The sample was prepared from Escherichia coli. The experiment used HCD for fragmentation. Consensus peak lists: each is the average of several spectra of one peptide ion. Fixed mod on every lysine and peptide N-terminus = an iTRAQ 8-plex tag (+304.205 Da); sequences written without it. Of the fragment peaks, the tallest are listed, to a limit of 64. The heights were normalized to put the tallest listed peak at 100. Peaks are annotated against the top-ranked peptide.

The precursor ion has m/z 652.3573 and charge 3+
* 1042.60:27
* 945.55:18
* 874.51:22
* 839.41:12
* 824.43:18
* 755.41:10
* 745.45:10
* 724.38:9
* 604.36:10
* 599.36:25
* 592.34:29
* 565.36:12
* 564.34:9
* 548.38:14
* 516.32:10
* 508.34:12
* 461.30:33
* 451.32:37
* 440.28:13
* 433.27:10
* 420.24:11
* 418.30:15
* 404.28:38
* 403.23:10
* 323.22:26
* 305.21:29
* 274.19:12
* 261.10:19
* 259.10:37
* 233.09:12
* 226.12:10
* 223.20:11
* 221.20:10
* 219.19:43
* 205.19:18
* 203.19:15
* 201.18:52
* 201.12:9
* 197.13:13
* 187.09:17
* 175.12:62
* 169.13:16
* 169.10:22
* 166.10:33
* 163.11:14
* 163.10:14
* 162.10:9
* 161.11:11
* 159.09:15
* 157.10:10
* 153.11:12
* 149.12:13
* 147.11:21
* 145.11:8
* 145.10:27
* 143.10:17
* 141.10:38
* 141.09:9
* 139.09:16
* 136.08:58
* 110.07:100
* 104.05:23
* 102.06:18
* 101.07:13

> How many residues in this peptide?
Residues: 16.

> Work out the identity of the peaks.
175.12 y1 +R | 403.23 y3 +ID | 516.32 y4 +L | 874.51 y8 | 945.55 y9 +A | 1042.60 y10 +P | 404.28 b1 +V | 461.30 b2 +G | 592.34 b3 +M | 755.41 b4 +Y | 824.43 b5-H2O | 564.34 a3 | 226.12 int PAG | 104.05 immonium M | 136.08 immonium Y | 305.21 cleaved tag

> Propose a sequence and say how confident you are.
VGMYSAPAGSTILIDR
Posterior probability: 99%
Could also be: none in contention

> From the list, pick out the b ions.
b1, b2, b3 and b4.

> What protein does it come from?
Inducible lysine decarboxylase (cadA, P0A9H3), residues 227 to 242.

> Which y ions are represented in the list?
y1, y3, y4, y8, y9 and y10.